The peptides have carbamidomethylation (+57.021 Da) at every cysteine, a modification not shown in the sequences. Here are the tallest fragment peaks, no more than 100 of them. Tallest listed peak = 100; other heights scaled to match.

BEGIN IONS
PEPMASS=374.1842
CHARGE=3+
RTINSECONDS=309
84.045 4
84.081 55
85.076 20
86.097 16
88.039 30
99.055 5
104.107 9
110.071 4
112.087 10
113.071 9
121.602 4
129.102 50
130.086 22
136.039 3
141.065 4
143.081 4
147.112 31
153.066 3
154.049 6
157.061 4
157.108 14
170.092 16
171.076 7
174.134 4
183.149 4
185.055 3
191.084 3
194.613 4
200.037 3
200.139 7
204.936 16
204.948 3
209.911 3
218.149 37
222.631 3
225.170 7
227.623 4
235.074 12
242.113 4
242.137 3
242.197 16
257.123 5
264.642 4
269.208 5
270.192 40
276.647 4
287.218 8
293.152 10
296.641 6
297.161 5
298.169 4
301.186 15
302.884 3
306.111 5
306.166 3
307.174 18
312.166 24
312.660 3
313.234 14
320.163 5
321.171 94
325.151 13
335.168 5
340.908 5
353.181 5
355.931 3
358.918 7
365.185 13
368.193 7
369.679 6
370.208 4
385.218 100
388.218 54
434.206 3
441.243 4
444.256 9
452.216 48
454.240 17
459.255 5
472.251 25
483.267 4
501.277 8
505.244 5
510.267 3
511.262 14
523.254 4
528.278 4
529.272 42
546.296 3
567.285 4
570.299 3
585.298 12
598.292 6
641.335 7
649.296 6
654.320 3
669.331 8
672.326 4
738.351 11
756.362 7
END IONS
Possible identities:
- RLDSGS[-18.0106]ASM[+15.9949]AK (very likely, 85%)
- anything else (long shot, 15%)
Elemental formula: C44H77N15O17S; Precursor mass error: -3.1 ppm; Bonds covered: 9 of 10; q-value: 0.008; From protein: Long-chain specific acyl-CoA dehydrogenase, mitochondrial (Acadl, P51174); Residues whose order the peaks leave open: R1-L2
What each peak is: {"y1": 147.112, "y2": 218.149, "y3": 365.185, "y4": 452.216, "y5": 523.254, "y6^2+": 296.641, "y7": 649.296, "y7^2+": 325.151, "b2": 270.192, "b3": 385.218, "b4": 472.251, "b5": 529.272, "b6": 598.292, "b7": 669.331, "b7^2+": 335.168, "b8": 756.362, "y1-H2O": 129.102, "y1-NH3": 130.086, "y2-H2O": 200.139, "y3-CH4SO": 301.186, "y4-CH4SO": 388.218, "y4-H2O": 434.206, "y5-CH4SO": 459.255, "y5-H2O": 505.244, "y6-CH4SO": 528.278, "y6-CH4SO^2+": 264.642, "y7-CH4SO": 585.298, "y7-CH4SO^2+": 293.152, "y8-CH4SO": 672.326, "b3-NH3": 368.193, "b4-H2O": 454.240, "b4-H2O^2+": 227.623, "b5-H2O": 511.262, "b8-H2O": 738.351, "b8-H2O^2+": 369.679, "a2": 242.197, "a4": 444.256, "a5": 501.277, "a6": 570.299, "a7": 641.335, "internal S[-18.0106]A-CO": 113.071, "internal S[-18.0106]A": 141.065, "internal SM[+15.9949]": 235.074, "internal ASM[+15.9949]": 306.111, "immonium K-NH3": 84.081, "immonium L/I": 86.097, "immonium D": 88.039, "immonium R-NH3": 112.087}

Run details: Organism: Mus musculus. The sample: treatment: anti-MCCA antibody pull-down. The sample was digested using trypsin. Recorded with HCD fragmentation (instrument: Q Exactive).